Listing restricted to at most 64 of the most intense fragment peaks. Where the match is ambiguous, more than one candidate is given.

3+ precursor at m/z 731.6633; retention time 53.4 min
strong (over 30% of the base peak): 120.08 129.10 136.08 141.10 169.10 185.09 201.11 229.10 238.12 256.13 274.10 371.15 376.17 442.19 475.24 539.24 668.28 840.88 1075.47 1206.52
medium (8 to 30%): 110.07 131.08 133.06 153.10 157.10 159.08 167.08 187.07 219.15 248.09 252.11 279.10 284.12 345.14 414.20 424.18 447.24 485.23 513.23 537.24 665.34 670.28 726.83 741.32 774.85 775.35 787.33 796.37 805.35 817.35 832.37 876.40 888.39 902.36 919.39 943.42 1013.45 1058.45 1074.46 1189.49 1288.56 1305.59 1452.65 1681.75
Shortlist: {"APSADAPMFVMGVNHEKYDN": "99%"}
Calculated mass: 2191.9667 Da; Precursor mass error: +0.6 ppm; Bond coverage: 14 of 19; Taxon: Homo sapiens; Observed mass: 2191.968 Da; Order not shown by the fragments: A1-P2, A4-D5, P7-M8, G12-V13, K17-Y18
Assigned peaks: a2 at 141.10, immonium F at 120.08, b2 at 169.10, y9 at 1075.47, int. PMF at 376.17, int. SAD at 274.10, y10 at 1206.52, b5 at 442.19, int. PM at 229.10, b3-H2O at 238.12, int. GV-CO at 129.10, int. PSAD at 371.15, b3 at 256.13, y4 at 539.24, immonium Y at 136.08, y5 at 668.28, y14²⁺ at 840.88, int. PS at 185.09, int. PM-CO at 201.11, int. PMFV at 475.24, y7 at 919.39, y11 at 1305.59, y6 at 805.35, immonium H at 110.07, y10-NH3 at 1189.49, int. GV at 157.10, y9-NH3 at 1058.45, b6 at 513.23, int. SA at 159.08, y12 at 1452.65, b8 at 741.32, y1 at 133.06, b5-H2O at 424.18, int. PS-H2O at 167.08, b9 at 888.39, int. SA-CO at 131.08, y14-NH3²⁺ at 832.37, int. DAP at 284.12, y2 at 248.09, y15²⁺ at 876.40, y7-NH3 at 902.36, y11-NH3 at 1288.56, int. SADA at 345.14, a6 at 485.23, int. YD at 279.10, y6-H2O at 787.33, int. AD at 187.07, int. NH at 252.11, y12²⁺ at 726.83, a5 at 414.20

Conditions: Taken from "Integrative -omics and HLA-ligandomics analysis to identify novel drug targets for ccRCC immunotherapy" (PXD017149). The sample was prepared from Homo sapiens. Conditions of this sample: material: tumor tissue; clinical group: clear cell renal cell carcinoma; extract: HLA class II peptides (Tü39 and L243 immunoprecipitation). Enzyme field: none; sample not digested. MS/MS on LTQ Orbitrap, fragmentation by HCD.